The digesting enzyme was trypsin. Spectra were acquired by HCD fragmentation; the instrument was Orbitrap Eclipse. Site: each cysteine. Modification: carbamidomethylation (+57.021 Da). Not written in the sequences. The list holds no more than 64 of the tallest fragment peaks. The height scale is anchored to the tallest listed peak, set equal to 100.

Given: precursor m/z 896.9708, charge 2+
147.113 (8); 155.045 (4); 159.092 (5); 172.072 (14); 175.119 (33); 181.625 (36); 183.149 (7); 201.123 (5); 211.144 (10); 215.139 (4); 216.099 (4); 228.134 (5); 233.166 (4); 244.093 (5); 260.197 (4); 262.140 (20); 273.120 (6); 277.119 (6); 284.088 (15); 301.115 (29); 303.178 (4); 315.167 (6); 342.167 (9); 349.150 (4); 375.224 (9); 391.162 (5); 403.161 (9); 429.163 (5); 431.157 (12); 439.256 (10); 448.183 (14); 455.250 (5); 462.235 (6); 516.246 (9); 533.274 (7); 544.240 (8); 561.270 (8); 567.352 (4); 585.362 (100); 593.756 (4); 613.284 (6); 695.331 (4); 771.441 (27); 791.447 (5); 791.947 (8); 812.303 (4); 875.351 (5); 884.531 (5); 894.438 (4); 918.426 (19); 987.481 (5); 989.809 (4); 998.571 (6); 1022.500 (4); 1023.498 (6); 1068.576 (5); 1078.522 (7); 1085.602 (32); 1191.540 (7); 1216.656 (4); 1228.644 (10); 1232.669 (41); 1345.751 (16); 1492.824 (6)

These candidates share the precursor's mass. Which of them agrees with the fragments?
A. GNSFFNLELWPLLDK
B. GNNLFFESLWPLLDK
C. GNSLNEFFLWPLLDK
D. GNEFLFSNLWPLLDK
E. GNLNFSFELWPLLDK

The peptide is GNEFLFSNLWPLLDK (D). The b and y ions that match come to 8 for A, 8 for B, 8 for C, 16 for D and 8 for E.

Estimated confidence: secure
Peaks accounted for: 147.113: y1, 155.045: b2-NH3, 159.092: immonium W, 172.072: b2, 183.149: internal PL-CO, 211.144: internal PL, 216.099: internal NE-CO, 228.134: internal NL, 244.093: internal NE, 262.140: y2, 273.120: a3, 277.119: internal EF, 284.088: b3-NH3, 301.115: b3, 315.167: internal SNL, 349.150: internal FSN, 375.224: y3, 391.162: internal NEF, 431.157: b4-NH3, 439.256: internal PLLD, 448.183: b4, 462.235: internal LFSN, 533.274: a5, 544.240: b5-NH3, 561.270: b5, 567.352: y5-H2O, 585.362: y5, 771.441: y6, 884.531: y7, 998.571: y8, 1022.500: b9, 1068.576: y9-NH3, 1085.602: y9, 1191.540: b10-NH3, 1232.669: y10, 1345.751: y11, 1492.824: y12